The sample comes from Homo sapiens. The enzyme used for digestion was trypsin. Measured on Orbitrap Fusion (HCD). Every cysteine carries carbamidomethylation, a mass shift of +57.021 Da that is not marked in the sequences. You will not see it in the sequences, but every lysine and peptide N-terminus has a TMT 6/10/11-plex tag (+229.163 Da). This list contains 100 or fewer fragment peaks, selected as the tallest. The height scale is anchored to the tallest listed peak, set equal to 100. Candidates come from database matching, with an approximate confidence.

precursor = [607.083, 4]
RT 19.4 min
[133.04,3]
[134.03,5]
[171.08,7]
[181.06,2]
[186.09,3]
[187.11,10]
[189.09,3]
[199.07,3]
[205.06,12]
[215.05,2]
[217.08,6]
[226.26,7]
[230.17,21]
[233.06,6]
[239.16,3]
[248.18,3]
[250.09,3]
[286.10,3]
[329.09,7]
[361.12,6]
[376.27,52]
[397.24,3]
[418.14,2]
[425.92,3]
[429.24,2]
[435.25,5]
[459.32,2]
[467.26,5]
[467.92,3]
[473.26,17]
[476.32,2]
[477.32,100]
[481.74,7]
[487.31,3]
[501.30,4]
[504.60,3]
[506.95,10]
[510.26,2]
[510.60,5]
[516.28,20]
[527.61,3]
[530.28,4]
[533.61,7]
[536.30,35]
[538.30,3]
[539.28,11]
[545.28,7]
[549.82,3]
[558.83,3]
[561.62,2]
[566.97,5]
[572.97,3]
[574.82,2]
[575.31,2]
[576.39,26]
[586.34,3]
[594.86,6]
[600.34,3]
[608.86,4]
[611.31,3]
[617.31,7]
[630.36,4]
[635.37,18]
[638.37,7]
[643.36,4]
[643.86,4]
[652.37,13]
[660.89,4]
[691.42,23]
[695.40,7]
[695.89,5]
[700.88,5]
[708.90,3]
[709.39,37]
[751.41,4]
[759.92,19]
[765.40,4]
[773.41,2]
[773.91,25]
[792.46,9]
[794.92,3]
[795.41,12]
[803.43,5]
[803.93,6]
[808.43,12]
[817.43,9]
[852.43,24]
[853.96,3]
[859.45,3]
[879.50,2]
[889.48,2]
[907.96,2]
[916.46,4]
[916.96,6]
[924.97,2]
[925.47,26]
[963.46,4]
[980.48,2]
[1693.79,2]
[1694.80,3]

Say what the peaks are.
y(1) 376.27; y(2) 477.32; y(2)^2+ 239.16; y(3) 576.39; y(4) 691.42; y(5) 792.46; y(6) 879.50; b(4)^2+ 501.30; b(6)^2+ 608.86; b(7)^2+ 652.37; b(7)^3+ 435.25; b(8)^2+ 709.39; b(8)^3+ 473.26; b(9)^2+ 773.91; b(9)^3+ 516.28; b(10)^2+ 817.43; b(10)^3+ 545.28; b(12)^2+ 925.47; b(12)^3+ 617.31; y(2)-H2O 459.32; b(5)-NH3^2+ 549.82; b(6)-NH3^2+ 600.34; b(7)-H2O^2+ 643.36; b(7)-NH3^2+ 643.86; b(8)-NH3^2+ 700.88; b(9)-NH3^2+ 765.40; b(10)-H2O^2+ 808.43; b(12)-H2O^2+ 916.46; b(12)-NH3^2+ 916.96; int. TS-H2O 171.08; int. TS 189.09; int. ES-H2O 199.07; int. ES 217.08; whole tag 230.17

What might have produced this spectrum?
KREENTSNESTDVTK
Probability: 0.99
Lower-ranked matches: none